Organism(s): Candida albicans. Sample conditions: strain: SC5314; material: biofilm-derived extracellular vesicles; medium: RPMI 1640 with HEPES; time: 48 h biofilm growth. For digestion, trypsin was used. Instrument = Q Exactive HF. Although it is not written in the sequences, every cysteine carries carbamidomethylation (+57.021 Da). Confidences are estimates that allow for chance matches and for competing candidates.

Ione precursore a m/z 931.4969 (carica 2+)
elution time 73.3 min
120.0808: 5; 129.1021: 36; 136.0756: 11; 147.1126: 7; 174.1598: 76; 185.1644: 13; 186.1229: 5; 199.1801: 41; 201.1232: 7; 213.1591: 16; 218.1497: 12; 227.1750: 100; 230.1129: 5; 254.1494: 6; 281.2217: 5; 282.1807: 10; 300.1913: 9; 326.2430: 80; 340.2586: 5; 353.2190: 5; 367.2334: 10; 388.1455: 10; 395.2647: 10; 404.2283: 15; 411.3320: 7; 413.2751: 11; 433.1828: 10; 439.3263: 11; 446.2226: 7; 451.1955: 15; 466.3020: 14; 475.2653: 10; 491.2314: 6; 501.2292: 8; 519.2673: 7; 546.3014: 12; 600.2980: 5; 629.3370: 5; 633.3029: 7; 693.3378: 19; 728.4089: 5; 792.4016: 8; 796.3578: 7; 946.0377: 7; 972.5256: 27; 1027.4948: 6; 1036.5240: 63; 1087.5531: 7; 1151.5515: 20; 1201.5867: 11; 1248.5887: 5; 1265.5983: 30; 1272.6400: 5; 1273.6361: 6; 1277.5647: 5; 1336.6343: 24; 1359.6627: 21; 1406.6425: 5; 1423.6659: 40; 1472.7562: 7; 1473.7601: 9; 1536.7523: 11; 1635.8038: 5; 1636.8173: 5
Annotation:
imm. F 120.0808
y1-H2O+ 129.1021
y1+ 147.1126
int(IV-CO) 185.1644
a2+ 199.1801
y2-NH3+ 201.1232
int(IV) 213.1591
y2+ 218.1497
b2+ 227.1750
int(VLS-H2O) 282.1807
int(VLS) 300.1913
b3+ 326.2430
int(SAND) 388.1455
y3+ 404.2283
a4+ 411.3320
int(IVLS) 413.2751
b4+ 439.3263
y4+ 475.2653
int(PFVM(ox)) 491.2314
y5+ 546.3014
y6-CH4SO+ 629.3370
y11++ 633.3029
y6+ 693.3378
y7-CH4SO+ 728.4089
y7+ 792.4016
y9-CH4SO+ 972.5256
y9+ 1036.5240
y10-CH4SO+ 1087.5531
y10+ 1151.5515
y11+ 1265.5983
y12-CH4SO+ 1272.6400
y12-CH4SO+ isotope 1273.6361
y12+ 1336.6343
y13-CH4SO+ 1359.6627
y13-NH3+ 1406.6425
y13+ 1423.6659
y14-CH4SO+ 1472.7562
y14-CH4SO+ isotope 1473.7601
y14+ 1536.7523
y15+ 1635.8038
y15+ isotope 1636.8173
Leading candidate: IIVLSANDPFVM(ox)AAWAK
Confidence: 0.99
Theoretical neutral mass: 1860.9808 Da
Precursor mass error: -0.8 ppm
From protein: Thioredoxin peroxidase (AHP1, Q5AF44)
Location: 80-96
Protein's organism: Candida albicans
Order not shown by the fragments: P9-F10